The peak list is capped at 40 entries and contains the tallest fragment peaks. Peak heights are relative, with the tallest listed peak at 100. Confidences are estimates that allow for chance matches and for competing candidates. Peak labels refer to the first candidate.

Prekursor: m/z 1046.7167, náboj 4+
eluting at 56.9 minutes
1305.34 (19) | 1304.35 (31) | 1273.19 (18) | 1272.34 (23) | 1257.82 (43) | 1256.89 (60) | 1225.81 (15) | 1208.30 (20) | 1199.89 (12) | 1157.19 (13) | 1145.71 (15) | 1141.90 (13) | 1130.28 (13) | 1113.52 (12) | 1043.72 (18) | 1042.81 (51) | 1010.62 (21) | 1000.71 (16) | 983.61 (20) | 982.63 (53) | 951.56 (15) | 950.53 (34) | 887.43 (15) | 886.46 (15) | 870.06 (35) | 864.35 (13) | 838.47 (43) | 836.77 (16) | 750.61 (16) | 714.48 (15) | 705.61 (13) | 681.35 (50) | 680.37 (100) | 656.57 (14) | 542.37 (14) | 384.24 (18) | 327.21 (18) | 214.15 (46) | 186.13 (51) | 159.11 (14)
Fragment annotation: nothing assigned
Match: unknown
Observed mass: 4182.838 Da

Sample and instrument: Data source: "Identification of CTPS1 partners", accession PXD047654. The sample was taken from Homo sapiens. Conditions of this sample: strain: HEK293T; material: cells; extract: GFP-Trap immunoprecipitate, on-bead tryptic digest. Proteolysis was carried out with trypsin. The mass spectrometer used was Orbitrap Fusion, with HCD as the fragmentation method. Expect fragment mass errors of up to 0.5 m/z.